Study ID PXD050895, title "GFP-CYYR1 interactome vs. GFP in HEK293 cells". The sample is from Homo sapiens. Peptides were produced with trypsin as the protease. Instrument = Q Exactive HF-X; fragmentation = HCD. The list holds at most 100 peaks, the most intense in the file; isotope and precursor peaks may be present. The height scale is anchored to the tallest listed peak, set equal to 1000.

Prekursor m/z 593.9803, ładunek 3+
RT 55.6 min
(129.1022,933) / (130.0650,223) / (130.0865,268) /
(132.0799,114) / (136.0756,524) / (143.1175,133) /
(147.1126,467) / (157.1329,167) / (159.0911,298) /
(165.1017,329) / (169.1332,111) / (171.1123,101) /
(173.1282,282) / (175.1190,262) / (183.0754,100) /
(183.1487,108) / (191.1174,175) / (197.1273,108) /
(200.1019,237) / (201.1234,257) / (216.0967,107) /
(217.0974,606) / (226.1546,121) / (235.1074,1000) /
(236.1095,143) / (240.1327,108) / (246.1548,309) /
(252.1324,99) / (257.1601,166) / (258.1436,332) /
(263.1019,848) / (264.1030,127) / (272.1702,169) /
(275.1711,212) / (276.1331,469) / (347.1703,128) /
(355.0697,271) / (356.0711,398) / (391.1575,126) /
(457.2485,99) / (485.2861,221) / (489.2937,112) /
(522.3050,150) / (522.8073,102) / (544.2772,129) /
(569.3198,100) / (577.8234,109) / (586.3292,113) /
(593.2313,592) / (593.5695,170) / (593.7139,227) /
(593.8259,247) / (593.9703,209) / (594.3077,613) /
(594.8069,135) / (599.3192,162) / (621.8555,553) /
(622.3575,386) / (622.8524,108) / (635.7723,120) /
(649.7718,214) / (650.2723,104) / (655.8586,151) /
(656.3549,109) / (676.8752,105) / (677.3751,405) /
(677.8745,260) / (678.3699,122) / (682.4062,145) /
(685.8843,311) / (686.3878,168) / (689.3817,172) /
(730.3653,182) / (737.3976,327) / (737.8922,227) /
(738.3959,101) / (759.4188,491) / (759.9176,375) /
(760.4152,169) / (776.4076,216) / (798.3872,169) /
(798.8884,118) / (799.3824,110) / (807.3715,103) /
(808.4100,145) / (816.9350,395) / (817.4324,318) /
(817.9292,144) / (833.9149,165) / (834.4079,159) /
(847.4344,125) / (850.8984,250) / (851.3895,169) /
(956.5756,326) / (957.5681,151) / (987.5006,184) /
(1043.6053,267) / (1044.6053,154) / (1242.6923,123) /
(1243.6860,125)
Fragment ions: y1 +K at 147.1126, y2 +Q at 275.1711, y8 at 956.5756, y9 +S at 1043.6053, y9^2 at 522.3050, y11 +AQ at 1242.6923, y11^2 at 621.8555, y12^2 +Q at 685.8843, y13^2 +F at 759.4188, y14^2 +D at 816.9350, b2 +FD at 263.1019, y1-18 at 129.1022, y1-17 at 130.0865, y2-18 at 257.1601, y2-17 at 258.1436, y10-17^2 at 577.8234, y12-18^2 at 676.8752, y12-17^2 at 677.3751, b14-18^2 at 808.4100, a2 at 235.1074, internal FQA at 347.1703, internal DFQ at 391.1575, a2 iso1 at 236.1095, b2 iso1 at 264.1030, y9^2 iso1 at 522.8073, y11^2 iso1 at 622.3575, y12-17^2 iso1 at 677.8745, y12-17^2 iso2 at 678.3699, y12^2 iso1 at 686.3878, y13^2 iso1 at 759.9176, y13^2 iso2 at 760.4152, y14^2 iso1 at 817.4324, y14^2 iso2 at 817.9292, y9 iso1 at 1044.6053, y11 iso1 at 1243.6860
Proposed sequence: FDFQAQSPKELTLQK
Conf.: 99%
Alternative assignments: none in contention
Error: -0.7 ppm
Intensity explained: 44%
Bonds covered: 8 of 14
Stretches of unproven order: A5-Q6, P8-L13